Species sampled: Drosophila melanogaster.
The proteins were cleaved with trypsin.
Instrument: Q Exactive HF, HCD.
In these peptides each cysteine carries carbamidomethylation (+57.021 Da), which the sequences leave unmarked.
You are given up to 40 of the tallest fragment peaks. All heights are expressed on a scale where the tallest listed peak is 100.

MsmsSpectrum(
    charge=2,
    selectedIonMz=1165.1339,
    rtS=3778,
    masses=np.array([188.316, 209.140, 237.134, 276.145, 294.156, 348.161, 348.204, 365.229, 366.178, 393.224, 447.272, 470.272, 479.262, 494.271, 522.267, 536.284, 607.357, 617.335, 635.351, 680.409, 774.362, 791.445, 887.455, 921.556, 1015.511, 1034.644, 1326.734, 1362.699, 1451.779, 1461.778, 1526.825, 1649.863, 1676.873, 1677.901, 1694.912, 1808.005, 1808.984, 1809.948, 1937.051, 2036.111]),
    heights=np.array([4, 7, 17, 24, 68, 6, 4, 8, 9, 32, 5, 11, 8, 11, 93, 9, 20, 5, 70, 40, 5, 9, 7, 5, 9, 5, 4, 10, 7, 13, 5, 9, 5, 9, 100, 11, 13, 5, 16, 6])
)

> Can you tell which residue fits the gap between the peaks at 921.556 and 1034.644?
The spacing comes out at 113.088. That corresponds to leucine or isoleucine (L/I), residue mass 113.084.

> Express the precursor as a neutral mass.
Neutral mass: 2328.253 Da; formula: (m/z − 1.00728) × 2.

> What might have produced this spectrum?
GVHVEIPAAEYELLQPIHVSK [0.99]

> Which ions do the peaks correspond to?
209.140 -> internal VH-CO, 237.134 -> internal VH, 276.145 -> b3-H2O, 294.156 -> b3, 348.204 -> internal PIH, 365.229 -> a4, 366.178 -> internal HVE, 393.224 -> b4, 447.272 -> internal PIHV, 470.272 -> y4, 479.262 -> internal HVEI, 494.271 -> a5, 522.267 -> b5, 607.357 -> a6, 617.335 -> b6-H2O, 635.351 -> b6, 680.409 -> y6, 791.445 -> y7-NH3, 921.556 -> y8, 1034.644 -> y9, 1326.734 -> y11, 1526.825 -> y13, 1649.863 -> b15, 1677.901 -> y15-NH3, 1694.912 -> y15, 1808.005 -> y16, 1937.051 -> y17, 2036.111 -> y18

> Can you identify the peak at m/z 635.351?
The peak at m/z 635.351 belongs to b6, i.e. the first 6 residues (GVHVEI), charge 1+.

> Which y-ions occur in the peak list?
y4, y6, y8, y9, y11, y13, y15, y16, y17 and y18.